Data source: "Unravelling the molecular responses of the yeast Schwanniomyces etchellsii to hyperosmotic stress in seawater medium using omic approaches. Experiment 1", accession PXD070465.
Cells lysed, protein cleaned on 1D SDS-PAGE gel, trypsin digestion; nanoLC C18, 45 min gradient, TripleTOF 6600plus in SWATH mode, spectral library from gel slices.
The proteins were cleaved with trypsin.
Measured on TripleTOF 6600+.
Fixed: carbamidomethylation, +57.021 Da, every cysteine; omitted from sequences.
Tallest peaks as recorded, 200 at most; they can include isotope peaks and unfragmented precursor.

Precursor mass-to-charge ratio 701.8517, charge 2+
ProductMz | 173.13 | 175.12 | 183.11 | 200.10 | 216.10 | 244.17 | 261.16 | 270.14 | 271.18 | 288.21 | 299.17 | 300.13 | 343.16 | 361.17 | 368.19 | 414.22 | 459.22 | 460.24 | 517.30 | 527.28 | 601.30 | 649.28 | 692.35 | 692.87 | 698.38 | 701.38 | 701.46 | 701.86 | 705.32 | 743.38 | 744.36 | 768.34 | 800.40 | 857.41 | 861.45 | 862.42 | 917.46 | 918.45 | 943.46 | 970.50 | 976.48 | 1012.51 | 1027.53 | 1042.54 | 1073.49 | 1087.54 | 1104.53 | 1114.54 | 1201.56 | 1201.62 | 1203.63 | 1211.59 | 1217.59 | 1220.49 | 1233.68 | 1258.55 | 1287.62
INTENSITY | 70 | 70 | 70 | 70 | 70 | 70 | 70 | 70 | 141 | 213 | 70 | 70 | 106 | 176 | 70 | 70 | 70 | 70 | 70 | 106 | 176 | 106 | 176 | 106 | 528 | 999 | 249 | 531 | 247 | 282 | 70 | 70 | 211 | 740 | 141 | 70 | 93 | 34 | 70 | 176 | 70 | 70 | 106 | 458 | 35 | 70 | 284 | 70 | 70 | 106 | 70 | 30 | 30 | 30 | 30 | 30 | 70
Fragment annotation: 698.38 y6, 1104.53 y9, 705.32 b7, 271.18 a4, 861.45 y7, 343.16 int(VQD), 200.10 b3, 299.17 b4, 976.48 y8, 1012.51 b10
Candidates, best first: {"AGAVQDYPPITDR": "99%"}
Chemical formula: C61H95N17O21 | Theoretical neutral mass: 1401.6888 Da | Share of listed intensity explained: 20%